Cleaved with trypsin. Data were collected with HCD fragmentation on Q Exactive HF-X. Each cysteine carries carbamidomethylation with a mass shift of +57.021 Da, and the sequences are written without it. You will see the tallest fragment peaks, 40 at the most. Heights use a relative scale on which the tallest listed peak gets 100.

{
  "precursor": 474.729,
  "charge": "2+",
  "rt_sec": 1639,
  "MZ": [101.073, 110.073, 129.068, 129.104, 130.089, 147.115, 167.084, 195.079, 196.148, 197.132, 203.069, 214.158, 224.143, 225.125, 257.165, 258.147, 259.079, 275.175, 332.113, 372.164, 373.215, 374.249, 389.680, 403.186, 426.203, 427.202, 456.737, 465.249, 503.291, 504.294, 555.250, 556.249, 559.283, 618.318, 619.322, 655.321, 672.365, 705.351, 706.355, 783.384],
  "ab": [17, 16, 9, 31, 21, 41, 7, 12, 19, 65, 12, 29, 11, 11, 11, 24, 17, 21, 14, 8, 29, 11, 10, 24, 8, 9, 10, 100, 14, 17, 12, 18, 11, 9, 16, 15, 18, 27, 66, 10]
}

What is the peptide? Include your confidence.
1. EM(ox)LADPEK | 98%

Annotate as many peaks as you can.
147.115	y1
373.215	y3
258.147	y2-18
130.089	y1-17
672.365	y6
259.079	b2-18
655.321	y6-17
559.283	y5
372.164	b3-18

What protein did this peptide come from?
Leucine--tRNA ligase (leuS, A0A2X0SDT2, Brochothrix thermosphacta), residues 510 to 517.

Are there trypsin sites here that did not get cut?
No site was missed.

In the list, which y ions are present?
y1, y3, y5 and y6.